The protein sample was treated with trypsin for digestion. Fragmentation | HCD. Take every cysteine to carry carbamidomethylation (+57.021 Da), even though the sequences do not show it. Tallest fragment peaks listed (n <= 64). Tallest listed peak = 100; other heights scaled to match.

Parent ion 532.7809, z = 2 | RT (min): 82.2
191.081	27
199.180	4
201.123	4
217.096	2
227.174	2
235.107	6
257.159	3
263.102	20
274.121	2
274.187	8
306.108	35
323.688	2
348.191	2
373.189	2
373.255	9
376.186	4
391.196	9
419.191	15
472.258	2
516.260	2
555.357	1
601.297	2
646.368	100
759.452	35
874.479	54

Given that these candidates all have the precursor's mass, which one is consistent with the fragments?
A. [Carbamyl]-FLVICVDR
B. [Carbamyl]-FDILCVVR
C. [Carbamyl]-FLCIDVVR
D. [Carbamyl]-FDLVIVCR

Option B. Number of matched b and y ions: 2 for A, 9 for B, 4 for C and 7 for D.

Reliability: high
Matched peaks:
- 646.368: y5
- 874.479: y7
- 759.452: y6
- 306.108: b2
- 191.081: b1
- 419.191: b3
- 391.196: a3
- 373.255: y3
- 274.187: y2
- 199.180: int. IL-CO
- 257.159: y2-NH3
- 323.688: y5^2
- 373.189: int. LCV
- 274.121: int. LC
- 227.174: int. IL
- 472.258: int. LCVV
- 516.260: y4-NH3